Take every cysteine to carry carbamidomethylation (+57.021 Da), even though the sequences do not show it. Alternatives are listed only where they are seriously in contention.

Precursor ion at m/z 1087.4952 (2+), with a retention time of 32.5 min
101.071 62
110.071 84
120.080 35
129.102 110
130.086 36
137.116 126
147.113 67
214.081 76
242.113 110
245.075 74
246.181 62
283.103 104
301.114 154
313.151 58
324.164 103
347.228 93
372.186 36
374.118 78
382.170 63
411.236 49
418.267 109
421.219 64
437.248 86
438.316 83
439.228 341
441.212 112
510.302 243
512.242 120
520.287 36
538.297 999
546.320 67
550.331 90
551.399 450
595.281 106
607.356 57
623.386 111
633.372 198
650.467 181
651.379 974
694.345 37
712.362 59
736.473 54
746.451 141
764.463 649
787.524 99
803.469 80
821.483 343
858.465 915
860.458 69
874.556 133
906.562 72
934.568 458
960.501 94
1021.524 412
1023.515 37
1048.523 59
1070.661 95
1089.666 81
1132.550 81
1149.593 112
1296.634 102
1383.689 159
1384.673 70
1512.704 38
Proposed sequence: GSSSVDEESFQYPSQQATVK, very strong, 99%
Formula: C92H140N24O37; Precursor mass error: -2.4 ppm; Matched intensity: 28%; Bonds covered: 11 of 19; Protein match: HMG domain-containing protein 4 (HMGXB4, Q9UGU5); Neutral mass: 2172.976 Da; Order taken from the database: G1-E7, P13-Q15
Annotated peaks:
- 101.07: imm. Q
- 120.08: imm. F
- 129.10: y1-H2O
- 130.09: y1-NH3
- 147.11: y1
- 214.08: b3-H2O
- 246.18: y2
- 301.11: b4-H2O
- 313.15: int. PSQ
- 347.23: y3
- 374.12: int. DEE
- 418.27: y4
- 512.24: int. PSQQA
- 546.32: y5
- 858.47: y8
- 1021.52: y9
- 1132.55: y10-NH3
- 1149.59: y10
- 1296.63: y11
- 1383.69: y12
- 1512.70: y13

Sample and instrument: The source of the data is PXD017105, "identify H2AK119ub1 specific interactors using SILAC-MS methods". Sample source (organism): Homo sapiens. The sample: strain: HEK293T; material: nuclear extract pull-down; extract: mononucleosome pull-down, in-gel digest; bait: H2AK119ub1 mononucleosome and unmodified H2A mononucleosome mixed. Proteins were cut into peptides with trypsin. Instrument used: Q Exactive. Fragmentation used: HCD.